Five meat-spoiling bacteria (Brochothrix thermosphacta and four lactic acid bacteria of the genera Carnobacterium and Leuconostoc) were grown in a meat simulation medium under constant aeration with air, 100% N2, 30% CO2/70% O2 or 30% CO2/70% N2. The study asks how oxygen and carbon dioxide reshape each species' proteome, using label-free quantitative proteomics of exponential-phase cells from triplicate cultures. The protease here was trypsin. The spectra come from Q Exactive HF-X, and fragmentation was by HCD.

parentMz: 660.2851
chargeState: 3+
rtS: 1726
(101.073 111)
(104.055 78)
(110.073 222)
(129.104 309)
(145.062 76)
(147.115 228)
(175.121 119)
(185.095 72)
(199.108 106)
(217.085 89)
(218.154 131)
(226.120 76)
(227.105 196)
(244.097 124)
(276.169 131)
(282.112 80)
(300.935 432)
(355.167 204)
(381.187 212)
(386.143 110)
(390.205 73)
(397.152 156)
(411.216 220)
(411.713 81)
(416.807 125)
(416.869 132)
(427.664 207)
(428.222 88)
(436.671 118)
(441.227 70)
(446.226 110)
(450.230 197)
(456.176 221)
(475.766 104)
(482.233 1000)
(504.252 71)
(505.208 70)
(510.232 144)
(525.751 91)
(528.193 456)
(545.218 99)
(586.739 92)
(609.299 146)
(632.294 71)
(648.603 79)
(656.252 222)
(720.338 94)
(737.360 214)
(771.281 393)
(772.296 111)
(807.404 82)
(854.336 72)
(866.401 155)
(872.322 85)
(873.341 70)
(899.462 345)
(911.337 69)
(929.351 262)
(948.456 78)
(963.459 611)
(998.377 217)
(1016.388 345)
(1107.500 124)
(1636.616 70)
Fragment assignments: y1 +K at 147.115, y3 +SM(ox) at 381.187, y4 +E at 510.232, y5 +V at 609.299, y6 +Q at 737.360, y7 +E at 866.401, y8 +P at 963.459, y8++ at 482.233, y9++ +S at 525.751, y10 +G at 1107.500, b4 at 397.152, b5 +M at 528.193, b6 +Q at 656.252, b7 +D at 771.281, b7++ at 386.143, b8 +T at 872.322, b8++ at 436.671, b9 +G at 929.351, b10 +S at 1016.388, y1-H2O at 129.104, y6-NH3 at 720.338, y8-CH4SO at 899.462, y8-CH4SO++ at 450.230, b8-H2O at 854.336, b8-H2O++ at 427.664, b9-H2O at 911.337, b9-H2O++ at 456.176, b10-H2O at 998.377, internal-GS at 145.062, internal-SP at 185.095, internal-PE-CO at 199.108, internal-DT at 217.085, internal-PE at 227.105, internal-QD at 244.097, internal-PEQ at 355.167, imm Q at 101.073, imm M at 104.055, imm H at 110.073
Top hit: HSDGMQDTGSPEQVESM(ox)K [high]
Chemical formula: C77H123N23O34S2
Mass error: +14.7 ppm
Explained intensity: 74%
Cleavages seen: 13 of 17
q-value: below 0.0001
Measured neutral mass: 1977.833 Da